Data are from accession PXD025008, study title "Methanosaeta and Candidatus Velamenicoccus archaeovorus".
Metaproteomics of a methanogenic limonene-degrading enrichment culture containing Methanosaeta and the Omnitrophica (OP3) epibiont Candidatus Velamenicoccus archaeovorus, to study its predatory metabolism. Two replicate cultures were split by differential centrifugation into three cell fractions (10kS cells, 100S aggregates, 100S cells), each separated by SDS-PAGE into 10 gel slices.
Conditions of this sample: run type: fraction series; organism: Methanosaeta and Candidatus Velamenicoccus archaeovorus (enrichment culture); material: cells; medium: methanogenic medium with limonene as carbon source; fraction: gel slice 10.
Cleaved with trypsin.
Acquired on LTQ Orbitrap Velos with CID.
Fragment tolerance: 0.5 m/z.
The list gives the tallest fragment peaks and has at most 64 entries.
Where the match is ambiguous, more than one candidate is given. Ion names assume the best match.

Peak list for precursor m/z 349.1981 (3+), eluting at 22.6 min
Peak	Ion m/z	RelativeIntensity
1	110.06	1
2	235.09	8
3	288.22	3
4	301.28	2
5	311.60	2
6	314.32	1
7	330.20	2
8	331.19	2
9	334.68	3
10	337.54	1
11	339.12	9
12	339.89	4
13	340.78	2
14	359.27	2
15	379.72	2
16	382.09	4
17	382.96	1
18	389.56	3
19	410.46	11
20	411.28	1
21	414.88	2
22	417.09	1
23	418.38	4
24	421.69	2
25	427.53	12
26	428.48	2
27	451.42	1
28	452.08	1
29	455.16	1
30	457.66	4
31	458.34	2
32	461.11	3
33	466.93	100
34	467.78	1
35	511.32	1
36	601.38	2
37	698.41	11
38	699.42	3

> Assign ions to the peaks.
y_2	288.22
y_5	601.38
y_5(2+)	301.28
y_6	698.41
y_7(2+)	418.38
y_8(2+)	466.93
b_3-18	330.20
b_8-18(2+)	427.53
y_6 isotope	699.42

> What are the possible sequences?
IPHPPSEIR - very strong

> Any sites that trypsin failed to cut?
Count: 0.

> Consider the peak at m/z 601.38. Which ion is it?
The identity of the m/z 601.38 peak is y_5: the last 5 residues (PSEIR), charge 1+.

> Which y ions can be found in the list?
y2, y5, y6, y7 and y8.